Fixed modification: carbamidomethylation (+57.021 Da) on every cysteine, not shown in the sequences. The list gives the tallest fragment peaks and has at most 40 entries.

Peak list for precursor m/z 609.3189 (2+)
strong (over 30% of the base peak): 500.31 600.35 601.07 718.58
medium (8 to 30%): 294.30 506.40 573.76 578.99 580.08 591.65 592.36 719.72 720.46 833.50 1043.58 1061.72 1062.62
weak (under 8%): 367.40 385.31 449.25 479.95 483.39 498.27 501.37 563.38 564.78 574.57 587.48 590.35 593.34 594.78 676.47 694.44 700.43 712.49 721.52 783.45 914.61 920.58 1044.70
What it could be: {"RPMDLSTIER": "99%"}
Monoisotopic mass: 1216.6234 Da
Error: -0.1 ppm
Matched intensity: 52%
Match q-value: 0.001
From protein: Bromodomain-containing factor 1 (BDF1, P35817)
Position in protein: 193-202
Observed mass: 1216.623 Da
Stretches of unproven order: P2-M3, L5-I8
Annotation:
600.35: prec-H2O++
718.58: y6
500.31: b4
1043.58: b9
719.72: y6 isotope
1061.72: y9
294.30: y5-H2O++
833.50: y7
1062.62: y9 isotope
587.48: y5-H2O
1044.70: b9 isotope
783.45: b7-H2O
367.40: b3-H2O
385.31: b3
914.61: b8

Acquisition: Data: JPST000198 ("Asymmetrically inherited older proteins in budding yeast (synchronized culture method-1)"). The sample was taken from Saccharomyces cerevisiae. The sample: material: daughter cells; treatment: alpha-factor synchronization; time: one cell cycle after G1 release; fraction: fraction 11. The enzyme used for digestion was trypsin. Data acquired on LTQ Orbitrap. Fragments were measured at unit resolution, so match them within 0.5 m/z.